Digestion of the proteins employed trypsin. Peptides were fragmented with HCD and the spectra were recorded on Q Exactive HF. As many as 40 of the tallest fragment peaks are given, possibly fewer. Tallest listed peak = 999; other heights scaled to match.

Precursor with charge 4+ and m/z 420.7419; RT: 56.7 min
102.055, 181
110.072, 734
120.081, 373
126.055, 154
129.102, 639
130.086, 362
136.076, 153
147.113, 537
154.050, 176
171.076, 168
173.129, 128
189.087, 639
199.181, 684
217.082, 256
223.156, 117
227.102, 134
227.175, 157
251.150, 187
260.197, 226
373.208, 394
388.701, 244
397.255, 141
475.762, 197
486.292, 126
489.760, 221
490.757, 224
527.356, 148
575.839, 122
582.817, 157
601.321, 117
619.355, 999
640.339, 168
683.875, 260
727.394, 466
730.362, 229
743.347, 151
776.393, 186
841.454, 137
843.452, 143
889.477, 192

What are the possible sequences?
#1 LLSESNERLQLHLK: 0.99

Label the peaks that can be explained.
102.055 (imm(E)), 110.072 (imm(H)), 129.102 (y1-H2O), 130.086 (y1-NH3), 147.113 (y1), 189.087 (int. SE-CO), 199.181 (a2), 217.082 (int. SE), 223.156 (int. LH-CO), 227.175 (b2), 251.150 (int. LH), 260.197 (y2), 397.255 (y3), 575.839 (y9 2+), 619.355 (y10 2+), 683.875 (y11 2+), 727.394 (y12 2+)

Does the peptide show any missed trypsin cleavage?
The number of missed sites is 1: after R8.

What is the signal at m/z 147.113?
The annotation at m/z 147.113 is y1, which stands for the last residue (K), charge 1+.

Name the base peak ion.
The m/z 619.355 peak is y10 2+, meaning the last 10 residues (SNERLQLHLK), charge 2+.

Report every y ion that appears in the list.
y1, y2, y3, y9, y10, y11 and y12.